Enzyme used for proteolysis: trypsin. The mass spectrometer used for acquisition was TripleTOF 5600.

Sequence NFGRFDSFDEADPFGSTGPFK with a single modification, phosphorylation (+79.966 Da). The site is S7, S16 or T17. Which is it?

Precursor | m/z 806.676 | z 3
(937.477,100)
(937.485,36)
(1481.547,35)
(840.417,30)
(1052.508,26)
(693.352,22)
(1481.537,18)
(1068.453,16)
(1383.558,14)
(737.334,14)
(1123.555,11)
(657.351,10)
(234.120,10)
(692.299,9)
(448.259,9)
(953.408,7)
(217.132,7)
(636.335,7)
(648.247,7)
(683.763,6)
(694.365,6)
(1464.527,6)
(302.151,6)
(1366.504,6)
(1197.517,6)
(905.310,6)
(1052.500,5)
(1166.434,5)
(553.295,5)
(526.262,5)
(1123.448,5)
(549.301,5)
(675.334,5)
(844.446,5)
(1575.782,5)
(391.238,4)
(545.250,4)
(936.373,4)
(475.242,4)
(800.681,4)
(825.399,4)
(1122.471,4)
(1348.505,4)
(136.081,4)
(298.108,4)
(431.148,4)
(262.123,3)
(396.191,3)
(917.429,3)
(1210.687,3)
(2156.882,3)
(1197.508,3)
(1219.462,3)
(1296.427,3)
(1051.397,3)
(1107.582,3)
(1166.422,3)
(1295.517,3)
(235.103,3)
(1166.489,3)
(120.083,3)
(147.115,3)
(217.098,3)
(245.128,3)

The site is S7, that is, NFGRFDS[Phospho]FDEADPFGSTGPFK. Fits S7, not S16: y8 at 840.417, y9 at 937.477 and y10 at 1052.508. Supporting ion data: y8 at 840.417, y9 at 937.477 and y10 at 1052.508. Fit: S7, not T17.

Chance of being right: 99%
Assignments:
m/z 120.083: immonium F
m/z 147.115: y1
m/z 217.132: internal PF-CO
m/z 234.120: a2
m/z 245.128: internal PF
m/z 262.123: b2
m/z 302.151: internal PFG
m/z 391.238: y3
m/z 448.259: y4
m/z 475.242: b4
m/z 549.301: y5
m/z 636.335: y6
m/z 648.247: b10++
m/z 675.334: y7-H2O
m/z 683.763: b11++
m/z 693.352: y7
m/z 737.334: b6
m/z 800.681: p-H2O+++
m/z 840.417: y8
m/z 937.477: y9
m/z 953.408: b8-H3PO4
m/z 1051.397: b8
m/z 1052.508: y10
m/z 1068.453: b9-H3PO4
m/z 1123.555: y11
m/z 1166.434: b9
m/z 1197.508: b10-H3PO4
m/z 1348.505: b11-H2O
m/z 1366.504: b11
m/z 1383.558: b12-H3PO4
m/z 1464.527: b12-NH3
m/z 1481.537: b12
m/z 2156.882: y19